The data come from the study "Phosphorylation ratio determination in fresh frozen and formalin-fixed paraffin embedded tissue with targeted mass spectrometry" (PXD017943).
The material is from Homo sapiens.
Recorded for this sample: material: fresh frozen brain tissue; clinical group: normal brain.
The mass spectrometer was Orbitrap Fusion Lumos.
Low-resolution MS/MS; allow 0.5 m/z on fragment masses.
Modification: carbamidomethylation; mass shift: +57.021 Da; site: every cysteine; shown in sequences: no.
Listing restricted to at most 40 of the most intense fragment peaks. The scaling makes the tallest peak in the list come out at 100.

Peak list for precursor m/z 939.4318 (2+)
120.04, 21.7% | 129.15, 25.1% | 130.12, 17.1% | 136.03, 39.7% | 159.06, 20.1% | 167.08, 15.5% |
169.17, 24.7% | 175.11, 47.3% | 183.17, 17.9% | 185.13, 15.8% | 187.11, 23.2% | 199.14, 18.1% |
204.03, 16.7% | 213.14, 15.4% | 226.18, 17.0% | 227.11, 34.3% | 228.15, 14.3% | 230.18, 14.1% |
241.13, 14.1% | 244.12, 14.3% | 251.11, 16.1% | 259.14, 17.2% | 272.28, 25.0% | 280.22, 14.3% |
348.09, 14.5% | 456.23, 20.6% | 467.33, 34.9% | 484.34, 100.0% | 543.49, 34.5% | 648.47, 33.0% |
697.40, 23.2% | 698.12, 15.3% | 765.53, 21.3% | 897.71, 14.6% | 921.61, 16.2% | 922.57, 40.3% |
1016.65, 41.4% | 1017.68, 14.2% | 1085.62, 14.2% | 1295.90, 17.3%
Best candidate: EEPEPLS(ph)PELEYIPR
Confidence: firm
Theoretical neutral mass: 1876.8496 Da | Precursor mass error: -0.3 ppm | Explained intensity: 37% | Protein: Probable thioesterase PNKD (PNKD, Q8N490) | Position in protein: 51-65 | Protein's organism: Homo sapiens | Observed mass: 1876.849 Da | Order taken from the database: P3-E4, P5-S7, P8-I13
Peak annotations: 136.03 immonium Y, 175.11 y1, 241.13 b2-H2O, 259.14 b2, 272.28 y2, 467.33 b4-H2O, 543.49 y9-H3PO4^2, 648.47 y11-H3PO4^2, 697.40 y11^2, 1016.65 y8, 1017.68 y8 iso1, 1085.62 y9-H3PO4, 1295.90 y11-H3PO4